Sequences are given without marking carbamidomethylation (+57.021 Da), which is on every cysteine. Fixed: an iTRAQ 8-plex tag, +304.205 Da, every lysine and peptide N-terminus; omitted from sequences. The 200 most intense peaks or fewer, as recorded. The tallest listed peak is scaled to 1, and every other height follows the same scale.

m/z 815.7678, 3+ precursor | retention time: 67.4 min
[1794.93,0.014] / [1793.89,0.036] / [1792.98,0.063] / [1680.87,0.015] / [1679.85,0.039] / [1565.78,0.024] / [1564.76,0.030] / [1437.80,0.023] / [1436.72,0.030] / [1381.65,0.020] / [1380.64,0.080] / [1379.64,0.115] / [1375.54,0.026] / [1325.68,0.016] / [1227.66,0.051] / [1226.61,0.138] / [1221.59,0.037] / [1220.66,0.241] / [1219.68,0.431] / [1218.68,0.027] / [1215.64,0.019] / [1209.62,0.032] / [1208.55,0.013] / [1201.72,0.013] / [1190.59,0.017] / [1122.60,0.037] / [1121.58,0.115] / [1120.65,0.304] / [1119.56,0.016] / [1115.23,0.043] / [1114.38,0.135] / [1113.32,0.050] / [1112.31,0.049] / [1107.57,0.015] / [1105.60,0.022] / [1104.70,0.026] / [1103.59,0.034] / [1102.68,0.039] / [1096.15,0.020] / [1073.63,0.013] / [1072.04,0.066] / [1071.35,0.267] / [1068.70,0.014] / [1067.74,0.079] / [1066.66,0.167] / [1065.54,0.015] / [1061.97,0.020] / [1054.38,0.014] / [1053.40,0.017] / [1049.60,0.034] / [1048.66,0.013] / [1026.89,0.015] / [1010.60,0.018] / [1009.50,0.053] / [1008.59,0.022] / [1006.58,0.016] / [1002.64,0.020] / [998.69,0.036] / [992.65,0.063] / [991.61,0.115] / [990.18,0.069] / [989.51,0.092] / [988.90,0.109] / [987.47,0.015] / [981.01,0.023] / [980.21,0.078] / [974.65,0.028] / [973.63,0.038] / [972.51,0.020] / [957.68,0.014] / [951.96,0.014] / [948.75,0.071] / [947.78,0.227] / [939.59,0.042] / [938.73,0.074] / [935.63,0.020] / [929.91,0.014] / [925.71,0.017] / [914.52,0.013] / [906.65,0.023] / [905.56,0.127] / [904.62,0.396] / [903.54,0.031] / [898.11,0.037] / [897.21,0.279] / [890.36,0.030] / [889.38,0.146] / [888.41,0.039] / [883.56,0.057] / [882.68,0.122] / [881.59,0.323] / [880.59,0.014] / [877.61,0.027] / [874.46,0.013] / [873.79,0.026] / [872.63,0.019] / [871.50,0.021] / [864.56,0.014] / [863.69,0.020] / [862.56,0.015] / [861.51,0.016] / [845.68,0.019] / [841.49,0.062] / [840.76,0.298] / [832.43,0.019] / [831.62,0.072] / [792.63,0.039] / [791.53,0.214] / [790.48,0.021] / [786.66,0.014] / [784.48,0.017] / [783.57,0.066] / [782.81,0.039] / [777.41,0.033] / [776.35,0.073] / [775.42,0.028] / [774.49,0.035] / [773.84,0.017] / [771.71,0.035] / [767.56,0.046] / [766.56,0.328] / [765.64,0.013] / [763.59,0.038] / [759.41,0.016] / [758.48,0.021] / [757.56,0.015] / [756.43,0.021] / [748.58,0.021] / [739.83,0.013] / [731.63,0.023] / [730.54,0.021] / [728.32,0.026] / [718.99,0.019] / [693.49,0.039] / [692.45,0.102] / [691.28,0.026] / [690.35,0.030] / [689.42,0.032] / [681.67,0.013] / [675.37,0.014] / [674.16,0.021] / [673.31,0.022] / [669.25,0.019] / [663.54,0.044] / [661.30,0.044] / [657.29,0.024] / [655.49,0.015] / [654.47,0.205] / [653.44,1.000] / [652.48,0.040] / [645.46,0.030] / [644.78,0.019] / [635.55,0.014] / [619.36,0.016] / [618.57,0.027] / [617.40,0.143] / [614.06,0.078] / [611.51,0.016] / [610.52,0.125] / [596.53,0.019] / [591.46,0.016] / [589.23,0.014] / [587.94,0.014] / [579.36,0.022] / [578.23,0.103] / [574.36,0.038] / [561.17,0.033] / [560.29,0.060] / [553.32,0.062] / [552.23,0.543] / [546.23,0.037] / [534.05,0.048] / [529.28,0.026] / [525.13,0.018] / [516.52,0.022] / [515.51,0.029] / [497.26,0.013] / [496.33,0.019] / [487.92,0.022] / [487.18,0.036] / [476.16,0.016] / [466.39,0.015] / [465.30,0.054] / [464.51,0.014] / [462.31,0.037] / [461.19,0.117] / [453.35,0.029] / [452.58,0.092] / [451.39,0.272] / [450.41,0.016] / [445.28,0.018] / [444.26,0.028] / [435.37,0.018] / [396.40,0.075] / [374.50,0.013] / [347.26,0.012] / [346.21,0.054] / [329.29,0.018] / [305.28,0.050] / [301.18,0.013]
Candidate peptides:
#1 CINVLSEVCGQDITTK | 0.99
Mods: only the fixed ones | Chemical formula: C89[13C]14H177N27[15N]2O34S2 | Precursor error: -2.0 ppm | Share of listed intensity explained: 59% | Bonds covered: 13 of 15 | Protein: Protein phosphatase 2 scaffold subunit A alpha (Ppp2r1a, A0ABK0M661) | Protein positions: 504-519 | Neutral mass: 2444.282 Da | Cleavage: one end was not made by the enzyme | Residues whose order the peaks leave open: S6-E7, G10-Q11
What each peak is: y3 at 653.44, y2 at 552.23, b8 at 1219.68, b5 at 904.62, y4 at 766.56, y5 at 881.59, b7 at 1120.65, b12(2+) at 840.76, b13(2+) at 897.21, y1 at 451.39, b8 isotope at 1220.66, b14(2+) at 947.78, b4 at 791.53, y3 isotope at 654.47, y7 at 1066.66, y8 at 1226.61, b5 isotope at 905.56, b8(2+) at 610.52, y5 isotope at 882.68, b9 at 1379.64, b7 isotope at 1121.58, b2 at 578.23, b3 at 692.45, y1 isotope at 452.58, b9 isotope at 1380.64, y7 isotope at 1067.74, y8(2+) at 614.06, b13 at 1792.98, y2 isotope at 553.32, b1 at 465.30, y8 isotope at 1227.66, y4 isotope at 767.56, y9(2+) at 663.54, b7-H2O at 1102.68, b4 isotope at 792.63, b12 at 1679.85, b3 isotope at 693.49, b6-H2O at 973.63, b13 isotope at 1793.89, y7-NH3 at 1049.60, b11 at 1564.76, y13(2+) at 877.61, b11 isotope at 1565.78, b2 isotope at 579.36, y4-H2O at 748.58, b12 isotope at 1680.87, b1 isotope at 466.39

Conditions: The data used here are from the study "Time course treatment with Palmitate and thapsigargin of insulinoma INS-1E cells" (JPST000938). Organism: Rattus rattus. Proteolysis was carried out with trypsin. Fragmentation: CID; instrument: LTQ Orbitrap Velos. Low-resolution MS/MS; allow 0.5 m/z on fragment masses.